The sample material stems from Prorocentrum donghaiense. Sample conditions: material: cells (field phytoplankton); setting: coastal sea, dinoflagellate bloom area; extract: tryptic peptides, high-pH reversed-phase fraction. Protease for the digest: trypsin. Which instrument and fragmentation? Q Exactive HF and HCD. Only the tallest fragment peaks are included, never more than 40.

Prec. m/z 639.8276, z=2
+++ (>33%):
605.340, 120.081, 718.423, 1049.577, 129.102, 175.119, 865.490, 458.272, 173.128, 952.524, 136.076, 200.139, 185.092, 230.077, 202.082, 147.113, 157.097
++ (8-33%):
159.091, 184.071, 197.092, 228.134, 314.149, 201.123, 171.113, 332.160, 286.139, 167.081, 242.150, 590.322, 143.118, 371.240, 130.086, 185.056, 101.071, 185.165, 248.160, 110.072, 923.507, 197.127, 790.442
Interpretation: NDPSFLFSPVR (almost certain, 99%)
Molecular formula: C59H87N15O17; Theoretical neutral mass: 1277.6404 Da; Explained intensity: 55%; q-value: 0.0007; From protein: EF-hand domain-containing protein (PCOR1329_LOCUS66578, A0ABN9WEH8); Location: 105-115; Residues whose order the peaks leave open: N1-D2, P9-V10
What each peak is: 120.081 (imm. F); 157.097 (internal-PS-CO); 167.081 (internal-PS-H2O); 175.119 (y1); 185.092 (internal-PS); 197.127 (internal-PV); 202.082 (a2); 230.077 (b2); 314.149 (internal-PSF-H2O); 332.160 (internal-PSF); 371.240 (y3); 458.272 (y4); 605.340 (y5); 718.423 (y6); 865.490 (y7); 952.524 (y8); 1049.577 (y9)